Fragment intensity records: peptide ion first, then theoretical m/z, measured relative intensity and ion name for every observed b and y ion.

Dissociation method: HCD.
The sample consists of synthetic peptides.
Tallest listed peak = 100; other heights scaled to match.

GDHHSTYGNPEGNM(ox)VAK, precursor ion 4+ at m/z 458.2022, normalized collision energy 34
> 147.113;16% (y1+)
> 173.056;2% (b2+)
> 218.150;17% (y2+)
> 310.115;3% (b3+)
> 317.218;10% (y3+)
> 318.130;3% (b6++)
> 399.662;17% (b7++)
> 418.171;5% (b12+++)
> 428.173;28% (b8++)
> 431.210;20% (y8++)
> 447.173;6% (b4+)
> 464.254;5% (y4+)
> 485.194;100% (b9++)
> 533.720;6% (b10++)
> 534.206;7% (b5+)
> 578.297;5% (y5+)
> 635.318;55% (y6+)
> 764.361;8% (y7+)
> 798.317;3% (b7+)
> 855.338;16% (b8+)
> 969.381;10% (b9+)

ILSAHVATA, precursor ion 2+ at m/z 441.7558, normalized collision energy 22
> 191.103;12% (y2+)
> 227.175;40% (b2+)
> 262.140;2% (y3+)
> 346.708;3% (b7++)
> 397.232;9% (b8++)
> 498.267;5% (y5+)
> 569.304;3% (y6+)
> 621.372;3% (b6+)
> 656.336;100% (y7+)
> 692.409;13% (b7+)
> 769.420;25% (y8+)
> 793.457;8% (b8+)

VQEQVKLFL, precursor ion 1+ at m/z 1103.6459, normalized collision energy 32
> 228.134;100% (b2+)
> 357.177;78% (b3+)
> 485.235;97% (b4+)
> 520.349;43% (y4+)
> 584.304;63% (b5+)
> 825.483;74% (b7+)
> 972.551;23% (b8+)

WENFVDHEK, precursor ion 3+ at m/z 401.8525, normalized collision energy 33
> 147.113;24% (y1+)
> 207.111;10% (y3++)
> 264.624;8% (y4++)
> 276.155;22% (y2+)
> 314.158;6% (y5++)
> 316.129;19% (b2+)
> 387.693;9% (y6++)
> 413.214;57% (y3+)
> 430.172;12% (b3+)
> 444.714;5% (y7++)
> 528.241;100% (y4+)
> 529.222;7% (b8++)
> 577.241;3% (b4+)
> 627.310;47% (y5+)
> 774.378;24% (y6+)
> 888.421;4% (y7+)